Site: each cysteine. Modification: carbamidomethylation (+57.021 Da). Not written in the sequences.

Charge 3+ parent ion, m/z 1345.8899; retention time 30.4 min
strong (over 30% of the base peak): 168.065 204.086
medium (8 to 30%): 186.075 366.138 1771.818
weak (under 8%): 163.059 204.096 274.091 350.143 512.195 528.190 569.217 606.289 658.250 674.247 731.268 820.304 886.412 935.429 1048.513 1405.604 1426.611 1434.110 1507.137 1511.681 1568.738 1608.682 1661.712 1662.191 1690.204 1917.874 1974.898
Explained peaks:
y_5 606.289
y_8 +PTM 935.429
y_9 +L 1048.513
b_13-NH3 1405.604
ox HexNAc-2H2O 168.065
ox HexNAc-H2O 186.075
ox HexNAc 204.086
ox HexHexNAc 366.138
ox HexHexNAcFuc 512.195
ox Hex2HexNAc 528.190
Y1^2+ 886.412
Y0 1568.738
Y1 1771.818
Y1+Fuc 1917.874
Y2 1974.898
Peptide call: AFNSTLPTMAQMEK, glycosylated (about 2467 Da of glycan, composition uncertain)
Conf.: probable
Precursor neutral mass: 4034.648 Da

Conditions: The protease used was trypsin. Fragmented by HCD.